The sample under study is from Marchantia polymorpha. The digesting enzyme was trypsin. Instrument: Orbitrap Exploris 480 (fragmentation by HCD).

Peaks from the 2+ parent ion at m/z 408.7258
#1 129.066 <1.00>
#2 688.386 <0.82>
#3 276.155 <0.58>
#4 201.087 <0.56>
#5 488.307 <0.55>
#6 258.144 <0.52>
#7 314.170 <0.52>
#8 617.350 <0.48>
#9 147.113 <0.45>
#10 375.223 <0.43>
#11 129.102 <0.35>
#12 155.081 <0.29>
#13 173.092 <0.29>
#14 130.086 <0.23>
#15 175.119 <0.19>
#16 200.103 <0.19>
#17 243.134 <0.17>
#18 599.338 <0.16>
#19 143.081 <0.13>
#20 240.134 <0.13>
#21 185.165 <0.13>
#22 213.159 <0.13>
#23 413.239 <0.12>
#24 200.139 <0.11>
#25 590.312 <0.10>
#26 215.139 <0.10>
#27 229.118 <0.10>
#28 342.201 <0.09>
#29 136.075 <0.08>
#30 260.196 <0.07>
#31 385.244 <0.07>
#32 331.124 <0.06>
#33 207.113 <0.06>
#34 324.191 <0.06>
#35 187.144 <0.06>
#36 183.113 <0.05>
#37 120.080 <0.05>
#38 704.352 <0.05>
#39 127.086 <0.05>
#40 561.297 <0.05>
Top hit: GAAELVEK (confident, 99%)
Modifications: none | Chemical formula: C35H61N9O13 | Precursor mass error: -2.2 ppm | Share of listed intensity explained: 85% | Bond coverage: 6 of 7 | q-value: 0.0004 | Source protein: Phospholipid-transporting ATPase (AXG93_731s1310, A0A176VNV0) | Position in protein: 1073-1080 | Species: Marchantia polymorpha
Annotated peaks: b2+ = 129.066; y1-H2O+ = 129.102; y1-NH3+ = 130.086; internal AA = 143.081; y1+ = 147.113; internal AE-CO = 173.092; internal LV-CO = 185.165; b3+ = 200.103; internal AE = 201.087; internal LV = 213.159; internal EL-CO = 215.139; internal VE = 229.118; internal EL = 243.134; y2-H2O+ = 258.144; y2+ = 276.155; internal AEL = 314.170; internal ELV-H2O = 324.191; internal ELV = 342.201; y3+ = 375.223; internal AELV = 413.239; y4+ = 488.307; y5-H2O+ = 599.338; y5+ = 617.350; y6+ = 688.386